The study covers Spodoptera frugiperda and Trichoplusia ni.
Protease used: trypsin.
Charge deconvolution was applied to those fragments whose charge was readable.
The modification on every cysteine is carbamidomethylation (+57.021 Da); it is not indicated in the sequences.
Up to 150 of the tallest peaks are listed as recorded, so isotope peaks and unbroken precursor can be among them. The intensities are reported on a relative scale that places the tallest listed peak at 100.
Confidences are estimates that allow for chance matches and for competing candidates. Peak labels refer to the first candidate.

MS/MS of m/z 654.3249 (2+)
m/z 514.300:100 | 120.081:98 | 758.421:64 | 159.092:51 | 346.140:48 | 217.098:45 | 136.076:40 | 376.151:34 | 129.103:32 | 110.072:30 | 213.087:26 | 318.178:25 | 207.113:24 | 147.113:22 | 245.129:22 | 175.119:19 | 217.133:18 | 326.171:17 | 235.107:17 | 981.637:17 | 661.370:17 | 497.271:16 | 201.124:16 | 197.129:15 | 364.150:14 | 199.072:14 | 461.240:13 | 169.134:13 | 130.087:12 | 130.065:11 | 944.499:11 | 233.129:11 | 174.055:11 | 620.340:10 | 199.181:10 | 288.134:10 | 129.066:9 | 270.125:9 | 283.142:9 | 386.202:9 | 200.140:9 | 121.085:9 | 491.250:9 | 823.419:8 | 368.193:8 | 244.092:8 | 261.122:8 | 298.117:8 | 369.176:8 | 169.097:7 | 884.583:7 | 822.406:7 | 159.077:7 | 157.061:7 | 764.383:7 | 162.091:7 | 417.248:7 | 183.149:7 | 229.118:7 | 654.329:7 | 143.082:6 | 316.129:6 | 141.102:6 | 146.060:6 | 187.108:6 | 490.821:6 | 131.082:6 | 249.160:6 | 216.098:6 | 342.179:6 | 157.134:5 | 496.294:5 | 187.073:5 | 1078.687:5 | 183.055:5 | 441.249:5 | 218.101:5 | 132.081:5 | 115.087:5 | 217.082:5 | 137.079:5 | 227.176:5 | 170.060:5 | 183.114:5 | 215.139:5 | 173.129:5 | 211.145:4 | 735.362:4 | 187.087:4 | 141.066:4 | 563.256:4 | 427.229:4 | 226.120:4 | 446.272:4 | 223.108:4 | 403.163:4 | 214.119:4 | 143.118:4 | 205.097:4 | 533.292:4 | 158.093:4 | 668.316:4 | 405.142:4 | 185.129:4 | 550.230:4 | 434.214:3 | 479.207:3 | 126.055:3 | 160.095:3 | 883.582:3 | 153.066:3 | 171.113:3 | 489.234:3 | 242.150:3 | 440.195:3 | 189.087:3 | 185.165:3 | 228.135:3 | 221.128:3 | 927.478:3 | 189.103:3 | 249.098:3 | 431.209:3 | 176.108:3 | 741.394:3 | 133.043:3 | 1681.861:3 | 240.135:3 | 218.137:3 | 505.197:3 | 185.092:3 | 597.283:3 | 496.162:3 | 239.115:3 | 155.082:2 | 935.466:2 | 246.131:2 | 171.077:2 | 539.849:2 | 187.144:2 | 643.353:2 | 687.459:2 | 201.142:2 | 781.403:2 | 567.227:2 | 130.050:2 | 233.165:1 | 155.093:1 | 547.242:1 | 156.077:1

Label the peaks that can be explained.
y1+ (147.113), y3+ (318.178), y4+ (417.248), y5+ (514.300), y6+ (661.370), y7+ (758.421), y8+ (944.499), b2+ (235.107), b3+ (364.150), b4+ (550.230), y1-H2O+ (129.103), y1-NH3+ (130.087), y5-NH3+ (497.271), y7-NH3+ (741.394), y8-NH3+ (927.478), b2-H2O+ (217.098), b3-H2O+ (346.140), a2+ (207.113), parent++ (654.329), PV-CO internal (169.134), SE-CO internal (189.087), PV internal (197.129), SE-H2O internal (199.072), SE internal (217.082), PF-CO internal (217.133), PF internal (245.129), EW-CO internal (288.134), EW-H2O internal (298.117), EW internal (316.129), PVGN internal (368.193), SEW internal (403.163), WPF internal (431.209), PFPV internal (441.249), Imm-F (120.081), Imm-W (159.092), Imm-F iso1 (121.085), Imm-W iso1 (160.095), b2-H2O+ iso1 (218.101), PF-CO internal iso1 (218.137), PF internal iso1 (246.131)

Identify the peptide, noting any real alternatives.
FSEWPFPVGNK
Certainty: 0.99
Alternative assignments: none in contention

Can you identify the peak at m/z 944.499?
m/z 944.499 corresponds to y8+, i.e. the last 8 residues (WPFPVGNK), charge 1+.